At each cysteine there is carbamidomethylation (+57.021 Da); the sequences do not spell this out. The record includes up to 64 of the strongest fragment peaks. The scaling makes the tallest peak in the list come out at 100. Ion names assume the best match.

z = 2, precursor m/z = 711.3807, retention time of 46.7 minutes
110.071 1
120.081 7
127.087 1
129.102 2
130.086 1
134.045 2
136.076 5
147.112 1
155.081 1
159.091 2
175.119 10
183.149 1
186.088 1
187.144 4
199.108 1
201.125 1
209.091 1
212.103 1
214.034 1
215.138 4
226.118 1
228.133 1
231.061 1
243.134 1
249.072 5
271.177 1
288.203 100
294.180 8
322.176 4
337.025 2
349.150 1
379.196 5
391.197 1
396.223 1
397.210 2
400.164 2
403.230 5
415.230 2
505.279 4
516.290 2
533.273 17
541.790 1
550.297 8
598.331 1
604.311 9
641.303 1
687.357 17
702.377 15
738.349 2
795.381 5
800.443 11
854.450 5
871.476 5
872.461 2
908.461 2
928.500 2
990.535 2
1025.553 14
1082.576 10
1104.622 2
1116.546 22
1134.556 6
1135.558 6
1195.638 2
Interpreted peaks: {"imm(H)": 110.071, "imm(F)": 120.081, "internal-GP-CO": 127.087, "internal-GP": 155.081, "y1": 175.119, "a2": 199.108, "b2-H2O": 209.091, "internal-GPG": 212.103, "internal-PGA": 226.118, "y2-NH3": 271.177, "y2": 288.203, "b3-H2O": 322.176, "b4-H2O": 379.196, "b4": 397.210, "internal-HFD": 400.164, "y3": 403.230, "b6-H2O": 533.273, "y10++": 541.790, "y4": 550.297, "y11++": 598.331, "b7-H2O": 604.311, "y5": 687.357, "p-H2O++": 702.377, "y6": 800.443, "b9-H2O": 854.450, "y7": 871.476, "b9": 872.461, "y8": 928.500, "y9": 1025.553, "y10": 1082.576, "b11-H2O": 1116.546, "b11": 1134.556, "b11 13C": 1135.558}
Best candidate: EPLGPGALHFDLR (secure)
Modifications: none | Elemental formula: C65H100N18O18 | Calculated mass: 1420.7463 Da | Mass error: +0.4 ppm | Explained intensity: 80% | Backbone bonds with an ion: 11 of 12 | Protein's organism: Homo sapiens | Measured neutral mass: 1420.747 Da | Residues whose order the peaks leave open: E1-P2

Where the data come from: The origin of the sample is Homo sapiens. MS/MS fragmentation: HCD.